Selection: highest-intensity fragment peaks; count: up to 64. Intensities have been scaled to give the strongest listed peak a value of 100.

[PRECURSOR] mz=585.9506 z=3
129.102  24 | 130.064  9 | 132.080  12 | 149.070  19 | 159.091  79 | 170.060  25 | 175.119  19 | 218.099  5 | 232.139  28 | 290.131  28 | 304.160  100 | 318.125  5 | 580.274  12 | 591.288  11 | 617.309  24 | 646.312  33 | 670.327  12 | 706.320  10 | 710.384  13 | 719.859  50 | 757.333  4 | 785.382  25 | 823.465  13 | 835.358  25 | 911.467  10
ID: WMVNWQHKGGLDER [0.99]
Formula: C78H114N24O21S
Calculated monoisotopic mass: 1754.8311 Da
Mass error: -0.6 ppm
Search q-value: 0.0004
From protein: LPS-assembly protein LptD (lptD, A5VXJ8)
Location: 398-411
Protein's organism: Pseudomonas putida
Neutral mass: 1754.830 Da
Peak annotations:
129.102  24 none | 130.064  9 none | 132.080  12 none | 149.070  19 none | 159.091  79 W immonium | 170.060  25 none | 175.119  19 y1 | 218.099  5 none | 232.139  28 none | 290.131  28 a2 | 304.160  100 y2 | 318.125  5 b2 | 580.274  12 precursor-NH3^3 | 591.288  11 none | 617.309  24 none | 646.312  33 y6 | 670.327  12 y11^2 | 706.320  10 none | 710.384  13 none | 719.859  50 y12^2 | 757.333  4 none | 785.382  25 y13^2 | 823.465  13 none | 835.358  25 none | 911.467  10 y8

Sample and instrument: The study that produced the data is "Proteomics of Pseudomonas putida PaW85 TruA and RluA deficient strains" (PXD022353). Sample origin: Pseudomonas putida KT2440. The sample: strain: PaW85 (KT2440 isogenic); material: whole cells; genotype: rluA deletion; medium: M9 glucose + casamino acids; time: mid-log phase. The proteins underwent trypsin digestion. The instrument was LTQ Orbitrap XL.